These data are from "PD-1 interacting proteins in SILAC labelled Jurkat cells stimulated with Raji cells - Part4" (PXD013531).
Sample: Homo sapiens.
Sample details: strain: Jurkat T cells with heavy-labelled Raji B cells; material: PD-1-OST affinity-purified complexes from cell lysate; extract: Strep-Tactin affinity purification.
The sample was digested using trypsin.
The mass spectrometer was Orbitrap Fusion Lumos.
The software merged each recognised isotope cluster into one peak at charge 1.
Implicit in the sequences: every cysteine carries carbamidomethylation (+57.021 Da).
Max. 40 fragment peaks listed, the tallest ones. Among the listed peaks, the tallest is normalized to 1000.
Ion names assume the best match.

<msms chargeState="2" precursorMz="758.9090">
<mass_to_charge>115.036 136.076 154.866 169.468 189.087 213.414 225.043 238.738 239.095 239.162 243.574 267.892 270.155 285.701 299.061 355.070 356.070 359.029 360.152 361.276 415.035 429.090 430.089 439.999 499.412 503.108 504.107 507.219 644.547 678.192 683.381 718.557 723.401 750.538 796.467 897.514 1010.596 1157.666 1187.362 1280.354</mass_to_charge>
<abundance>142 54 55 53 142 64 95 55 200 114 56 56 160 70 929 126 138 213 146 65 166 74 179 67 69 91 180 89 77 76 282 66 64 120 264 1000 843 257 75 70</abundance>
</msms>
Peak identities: 270.155 (y2), 683.381 (y6), 796.467 (y7), 897.514 (y8), 1010.596 (y9), 1157.666 (y10), 189.087 (b2), 360.152 (b4), 507.219 (b5)
Interpretation: STGNFLTLTQAIDK[+8.0142]
Confidence in the match: 99%
Other candidates: none close
Molecular formula: C60[13C]6H109N15[15N]2O23
Theoretical neutral mass: 1515.8024 Da
Precursor mass error: +0.7 ppm
Cleavages seen: 7 of 13
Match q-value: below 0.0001
Protein match: Leucine--tRNA ligase, cytoplasmic (LARS1, Q9P2J5)
Residues: 720-733
Species: Homo sapiens